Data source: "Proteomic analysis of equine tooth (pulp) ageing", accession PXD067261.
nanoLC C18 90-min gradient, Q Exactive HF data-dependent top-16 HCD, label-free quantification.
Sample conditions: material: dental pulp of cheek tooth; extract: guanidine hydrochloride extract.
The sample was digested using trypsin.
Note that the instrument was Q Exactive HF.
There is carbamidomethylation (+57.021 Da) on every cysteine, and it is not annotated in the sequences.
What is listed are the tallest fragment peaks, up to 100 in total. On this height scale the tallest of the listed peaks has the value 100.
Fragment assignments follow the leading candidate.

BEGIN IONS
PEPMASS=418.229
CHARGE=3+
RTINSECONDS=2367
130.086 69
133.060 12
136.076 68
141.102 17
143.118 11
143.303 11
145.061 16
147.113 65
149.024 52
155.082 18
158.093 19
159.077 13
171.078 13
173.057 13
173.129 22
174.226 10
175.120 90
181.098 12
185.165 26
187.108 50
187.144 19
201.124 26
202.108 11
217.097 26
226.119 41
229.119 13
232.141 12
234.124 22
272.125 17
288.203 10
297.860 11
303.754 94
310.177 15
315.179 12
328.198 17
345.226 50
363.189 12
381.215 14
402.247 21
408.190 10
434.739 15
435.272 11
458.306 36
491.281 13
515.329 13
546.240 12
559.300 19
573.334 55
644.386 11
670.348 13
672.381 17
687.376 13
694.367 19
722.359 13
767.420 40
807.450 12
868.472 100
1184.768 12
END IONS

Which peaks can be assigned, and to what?
y1 +K (147.113); y2 +Y (310.177); y6 (767.420); y7 +T (868.472); y7++ (434.739); y8++ +L (491.281); b2 +GD (173.057); b3 +V (272.125); y1-NH3 (130.086); a2 (145.061); int(TGR) (315.179); int(PFY) (408.190); immonium Y (136.076)

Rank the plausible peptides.
GDVLTGRPFYK (99%)

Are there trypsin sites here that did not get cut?
Missed sites: 0.

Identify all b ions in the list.
b2 and b3.

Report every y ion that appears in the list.
y1, y2, y6, y7 and y8.

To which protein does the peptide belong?
Fibrillin-2 (FBN2, F6ZXJ2), residues 1062 to 1072.